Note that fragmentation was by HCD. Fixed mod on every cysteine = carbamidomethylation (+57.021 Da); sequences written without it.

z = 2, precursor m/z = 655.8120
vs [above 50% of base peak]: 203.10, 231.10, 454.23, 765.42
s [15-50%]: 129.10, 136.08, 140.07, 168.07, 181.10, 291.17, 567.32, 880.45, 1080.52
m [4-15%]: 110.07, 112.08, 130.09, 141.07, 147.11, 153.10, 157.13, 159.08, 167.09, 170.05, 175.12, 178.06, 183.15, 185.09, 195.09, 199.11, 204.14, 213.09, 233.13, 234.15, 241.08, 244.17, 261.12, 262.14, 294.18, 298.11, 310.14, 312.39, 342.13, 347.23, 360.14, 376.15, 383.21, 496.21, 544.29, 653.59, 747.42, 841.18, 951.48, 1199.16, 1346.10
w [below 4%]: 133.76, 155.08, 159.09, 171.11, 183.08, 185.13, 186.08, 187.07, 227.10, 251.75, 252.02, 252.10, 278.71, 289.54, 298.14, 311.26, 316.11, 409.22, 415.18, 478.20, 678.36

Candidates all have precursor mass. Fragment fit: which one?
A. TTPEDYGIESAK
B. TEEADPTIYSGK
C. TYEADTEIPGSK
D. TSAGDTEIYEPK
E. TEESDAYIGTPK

B. Tally of matched b and y ions: 2 for A, 12 for B, 3 for C, 2 for D and 6 for E.

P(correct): 0.99
Ion assignments:
y1 147.11
y2 204.14
y3 291.17
y4 454.23
y5 567.32
y7 765.42
y7++ 383.21
y8 880.45
y9 951.48
y10 1080.52
b2 231.10
b3 360.14
y1-H2O 129.10
y1-NH3 130.09
b2-H2O 213.09
b3-H2O 342.13
a2 203.10
internal AD-CO 159.08
internal PT-CO 171.11
internal PT-H2O 181.10
internal AD 187.07
internal PT 199.11
internal EAD-H2O 298.11
internal EAD 316.11
immonium Y 136.08